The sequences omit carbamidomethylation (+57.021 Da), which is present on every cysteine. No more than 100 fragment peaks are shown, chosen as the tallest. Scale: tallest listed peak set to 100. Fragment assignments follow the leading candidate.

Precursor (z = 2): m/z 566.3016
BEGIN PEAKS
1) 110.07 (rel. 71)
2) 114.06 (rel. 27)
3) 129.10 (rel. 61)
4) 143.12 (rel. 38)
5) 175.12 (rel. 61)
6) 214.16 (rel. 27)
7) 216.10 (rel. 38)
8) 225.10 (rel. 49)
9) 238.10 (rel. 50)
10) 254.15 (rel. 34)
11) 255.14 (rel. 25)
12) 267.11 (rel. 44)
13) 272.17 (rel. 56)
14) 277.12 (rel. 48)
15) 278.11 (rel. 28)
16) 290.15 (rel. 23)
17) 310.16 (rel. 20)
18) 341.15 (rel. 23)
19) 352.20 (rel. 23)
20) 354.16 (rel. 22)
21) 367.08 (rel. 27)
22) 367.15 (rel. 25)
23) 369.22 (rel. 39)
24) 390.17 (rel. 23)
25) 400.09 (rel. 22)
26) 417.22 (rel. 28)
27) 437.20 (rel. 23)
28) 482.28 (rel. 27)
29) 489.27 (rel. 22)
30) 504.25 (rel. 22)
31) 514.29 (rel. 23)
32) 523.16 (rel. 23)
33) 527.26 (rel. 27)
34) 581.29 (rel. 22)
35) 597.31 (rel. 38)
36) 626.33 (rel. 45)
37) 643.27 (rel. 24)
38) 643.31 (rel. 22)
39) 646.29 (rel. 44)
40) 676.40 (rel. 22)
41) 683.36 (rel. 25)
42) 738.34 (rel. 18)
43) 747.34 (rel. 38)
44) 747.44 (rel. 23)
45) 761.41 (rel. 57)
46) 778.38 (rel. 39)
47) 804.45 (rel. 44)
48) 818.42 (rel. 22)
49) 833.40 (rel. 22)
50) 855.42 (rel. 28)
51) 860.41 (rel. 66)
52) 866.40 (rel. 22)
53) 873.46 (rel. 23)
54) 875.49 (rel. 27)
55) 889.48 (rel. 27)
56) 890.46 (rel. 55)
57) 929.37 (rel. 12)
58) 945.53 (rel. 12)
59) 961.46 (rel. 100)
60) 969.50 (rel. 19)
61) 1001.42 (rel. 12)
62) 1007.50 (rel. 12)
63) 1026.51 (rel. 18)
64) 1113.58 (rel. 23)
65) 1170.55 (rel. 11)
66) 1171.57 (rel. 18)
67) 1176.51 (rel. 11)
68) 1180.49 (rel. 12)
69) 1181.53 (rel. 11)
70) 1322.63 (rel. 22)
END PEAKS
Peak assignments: {"175.12": "y1 +R", "369.22": "y3 +PP", "676.40": "y6 +GLH", "747.44": "y7 +A", "804.45": "y8 +G", "875.49": "y9 +A", "626.33": "b9", "352.20": "y3-NH3", "489.27": "y4-NH3", "110.07": "imm. H"}
Likeliest peptide: GGAAAGAGLHPPR, probability 99%
Mods: none
Formula: C48H78N18O14
Error: -5.2 ppm
Bond coverage: 7 of 12
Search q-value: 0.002
Residues the ladder does not order: G1-A4, G8-L9

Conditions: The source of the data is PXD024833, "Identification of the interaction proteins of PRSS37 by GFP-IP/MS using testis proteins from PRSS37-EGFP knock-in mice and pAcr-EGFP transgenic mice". The sample analysed here came from Mus musculus. Testis lysates immunoprecipitated with anti-GFP mAb magnetic beads; SDS elution, TCA precipitation, reduction/alkylation, trypsin digestion; nanoLC C18 90 min gradient on TripleTOF 5600, IDA mode. Enzymatic digestion was performed using trypsin. Spectra from TripleTOF 5600.